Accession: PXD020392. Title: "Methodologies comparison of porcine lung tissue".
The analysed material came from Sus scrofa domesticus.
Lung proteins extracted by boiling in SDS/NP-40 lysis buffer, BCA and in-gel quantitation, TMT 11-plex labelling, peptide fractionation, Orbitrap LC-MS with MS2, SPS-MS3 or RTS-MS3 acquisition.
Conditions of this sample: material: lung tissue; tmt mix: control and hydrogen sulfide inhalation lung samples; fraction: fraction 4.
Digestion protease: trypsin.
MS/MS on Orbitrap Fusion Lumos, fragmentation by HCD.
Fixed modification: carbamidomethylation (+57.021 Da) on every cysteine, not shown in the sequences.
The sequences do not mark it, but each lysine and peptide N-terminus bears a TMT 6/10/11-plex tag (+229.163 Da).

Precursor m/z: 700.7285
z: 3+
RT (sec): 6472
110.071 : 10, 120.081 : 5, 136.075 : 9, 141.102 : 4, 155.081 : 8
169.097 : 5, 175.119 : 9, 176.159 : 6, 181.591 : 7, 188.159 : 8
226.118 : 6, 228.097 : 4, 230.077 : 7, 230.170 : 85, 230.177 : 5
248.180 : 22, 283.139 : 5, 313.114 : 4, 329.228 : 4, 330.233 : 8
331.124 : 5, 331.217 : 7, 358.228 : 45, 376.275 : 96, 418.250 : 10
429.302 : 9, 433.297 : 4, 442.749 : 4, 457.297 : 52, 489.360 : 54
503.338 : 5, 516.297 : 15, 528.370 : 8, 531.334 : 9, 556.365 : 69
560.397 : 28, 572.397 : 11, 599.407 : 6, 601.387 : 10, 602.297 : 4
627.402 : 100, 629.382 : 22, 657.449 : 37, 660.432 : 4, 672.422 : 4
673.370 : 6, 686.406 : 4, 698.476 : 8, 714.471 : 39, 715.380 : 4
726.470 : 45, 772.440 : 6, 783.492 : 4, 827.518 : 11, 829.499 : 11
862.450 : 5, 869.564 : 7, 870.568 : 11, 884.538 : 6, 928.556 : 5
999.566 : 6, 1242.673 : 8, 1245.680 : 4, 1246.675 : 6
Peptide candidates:
#1 QVVAVTGDGTNDGPALK	very high, 99%
Mods: only the fixed ones
Calculated monoisotopic mass: 2099.1628 Da
Precursor mass error: +0.4 ppm
Intensity explained: 74%
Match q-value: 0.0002
Order not fixed by the main ion series: G9-N11
Assignments: 141.102 = internal PA-28, 155.081 = internal GP, 169.097 = internal PA, 226.118 = internal GPA, 230.077 = internal ND, 230.170 = whole tag, 313.114 = internal TND-18, 329.228 = y4(2+), 330.233 = a1, 331.124 = internal TND, 358.228 = b1, 376.275 = y1, 429.302 = a2, 457.297 = b2, 489.360 = y2, 528.370 = a3, 556.365 = b3, 560.397 = y3, 599.407 = a4, 627.402 = b4, 657.449 = y4, 698.476 = a5, 714.471 = y5, 726.470 = b5, 827.518 = b6, 829.499 = y6, 884.538 = b7, 999.566 = b8